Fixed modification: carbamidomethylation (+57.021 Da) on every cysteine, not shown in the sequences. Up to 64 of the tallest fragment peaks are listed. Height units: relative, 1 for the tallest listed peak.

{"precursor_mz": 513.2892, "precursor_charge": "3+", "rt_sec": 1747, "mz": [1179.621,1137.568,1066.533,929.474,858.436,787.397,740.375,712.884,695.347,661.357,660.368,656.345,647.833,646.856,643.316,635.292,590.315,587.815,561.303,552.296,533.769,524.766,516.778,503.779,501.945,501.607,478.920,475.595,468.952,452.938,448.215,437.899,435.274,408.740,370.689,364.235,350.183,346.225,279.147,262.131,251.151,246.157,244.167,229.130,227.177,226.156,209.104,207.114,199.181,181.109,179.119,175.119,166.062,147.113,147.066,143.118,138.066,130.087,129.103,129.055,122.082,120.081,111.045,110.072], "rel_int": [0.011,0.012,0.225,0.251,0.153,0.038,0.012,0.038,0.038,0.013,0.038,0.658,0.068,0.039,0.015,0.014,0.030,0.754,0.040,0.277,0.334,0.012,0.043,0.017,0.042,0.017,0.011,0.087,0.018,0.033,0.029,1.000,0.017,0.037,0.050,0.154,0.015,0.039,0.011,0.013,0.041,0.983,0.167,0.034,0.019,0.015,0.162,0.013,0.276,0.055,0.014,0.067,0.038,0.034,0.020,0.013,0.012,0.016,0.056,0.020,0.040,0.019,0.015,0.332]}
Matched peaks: 175.119 -> y1, 246.157 -> y2, 448.215 -> y4, 561.303 -> y5, 660.368 -> y6, 408.740 -> y7^2, 516.778 -> y9^2, 552.296 -> y10^2, 587.815 -> y11^2, 656.345 -> y12^2, 437.899 -> y12^3, 712.884 -> y13^2, 475.595 -> y13^3, 227.177 -> b2, 364.235 -> b3, 435.274 -> b4, 646.856 -> b12^2, 229.130 -> y2-NH3, 647.833 -> y12-NH3^2, 346.225 -> b3-H2O, 199.181 -> a2, 181.109 -> internal-HA-CO, 209.104 -> internal-HA, 251.151 -> internal-IH, 110.072 -> immonium H
Sequence: LIHAASERVLSDAR (confident, 99%)
Molecular formula: C65H112N22O21; Precursor mass error: +5.5 ppm; Share of listed intensity explained: 74%; Bond coverage: 11 of 13; Source protein: Ubiquitin-associated domain-containing protein 1 (UBAC1, Q9BSL1); Order not fixed by the main ion series: S6-E7, S11-D12

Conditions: This one is from Homo sapiens. Digested with trypsin. Fragmentation method: HCD.